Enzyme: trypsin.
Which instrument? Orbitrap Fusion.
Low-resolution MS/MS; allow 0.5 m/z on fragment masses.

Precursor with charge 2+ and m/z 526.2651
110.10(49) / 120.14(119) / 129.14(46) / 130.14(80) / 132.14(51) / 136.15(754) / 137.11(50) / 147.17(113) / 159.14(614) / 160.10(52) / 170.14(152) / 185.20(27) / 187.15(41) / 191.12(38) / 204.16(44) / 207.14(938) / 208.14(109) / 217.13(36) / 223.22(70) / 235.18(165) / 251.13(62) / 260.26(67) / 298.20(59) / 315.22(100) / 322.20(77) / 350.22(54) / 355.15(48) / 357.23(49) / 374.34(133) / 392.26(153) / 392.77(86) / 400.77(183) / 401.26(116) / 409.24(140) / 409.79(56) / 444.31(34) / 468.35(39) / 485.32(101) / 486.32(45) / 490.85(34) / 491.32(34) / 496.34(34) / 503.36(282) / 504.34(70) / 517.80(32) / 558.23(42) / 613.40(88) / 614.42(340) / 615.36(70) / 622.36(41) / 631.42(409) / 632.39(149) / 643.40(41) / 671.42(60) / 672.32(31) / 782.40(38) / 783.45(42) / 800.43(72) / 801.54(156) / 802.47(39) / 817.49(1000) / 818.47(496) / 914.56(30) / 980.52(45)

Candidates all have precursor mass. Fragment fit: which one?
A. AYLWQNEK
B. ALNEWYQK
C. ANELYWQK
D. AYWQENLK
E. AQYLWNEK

D, namely AYWQENLK.

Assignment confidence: very high
Peak identities:
147.17 y1
260.26 y2
374.34 y3
503.36 y4
631.42 y5
817.49 y6
409.24 y6^2
980.52 y7
490.85 y7^2
235.18 b2
129.14 y1-H2O
130.14 y1-NH3
357.23 y3-NH3
485.32 y4-H2O
613.40 y5-H2O
614.42 y5-NH3
800.43 y6-NH3
217.13 b2-H2O
207.14 a2
136.15 imm. Y
159.14 imm. W
504.34 y4+i
615.36 y5-NH3+i
632.39 y5+i
818.47 y6+i